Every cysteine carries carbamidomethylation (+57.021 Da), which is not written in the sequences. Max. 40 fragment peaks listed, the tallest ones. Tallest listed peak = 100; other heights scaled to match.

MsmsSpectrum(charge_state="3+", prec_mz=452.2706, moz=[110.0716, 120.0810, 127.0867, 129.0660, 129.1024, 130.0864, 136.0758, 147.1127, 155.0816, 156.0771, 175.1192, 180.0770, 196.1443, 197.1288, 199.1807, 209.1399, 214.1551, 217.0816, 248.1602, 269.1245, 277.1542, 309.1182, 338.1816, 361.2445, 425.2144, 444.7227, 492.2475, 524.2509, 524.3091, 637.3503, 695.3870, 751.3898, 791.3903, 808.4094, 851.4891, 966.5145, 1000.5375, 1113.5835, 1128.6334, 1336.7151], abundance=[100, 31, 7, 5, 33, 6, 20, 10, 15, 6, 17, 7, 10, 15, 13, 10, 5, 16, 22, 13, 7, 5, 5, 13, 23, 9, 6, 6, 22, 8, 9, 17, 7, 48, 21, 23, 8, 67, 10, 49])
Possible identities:
1) LIKEFSIYLTK - very strong, 99%
Molecular formula: C66H107N13O17
Precursor mass error: -0.6 ppm
Neutral mass: 1353.790 Da
Fragment matches: y1 +K at 147.1127, y2 +T at 248.1602, y3 +L at 361.2445, y4 +Y at 524.3091, y8 at 1000.5375, y9 +K at 1128.6334, y1-18 at 129.1024, y1-17 at 130.0864, a2 at 199.1807, internal KEFS at 492.2475, immonium F at 120.0810, immonium Y at 136.0758

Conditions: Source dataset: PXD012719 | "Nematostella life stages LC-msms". Origin (species): Nematostella vectensis. The study compares proteomes, especially toxin abundances, across life stages of the sea anemone Nematostella vectensis. Unfertilized eggs (4 replicates) were re-run separately from other stages to avoid carry-over of abundant adult toxins, and one adult female sample was re-run for comparability with the earlier dataset. The digestion used trypsin. Acquired on Q Exactive. These are deconvoluted peaks, so an ion of higher charge, the precursor included, can appear at its 1+ m/z.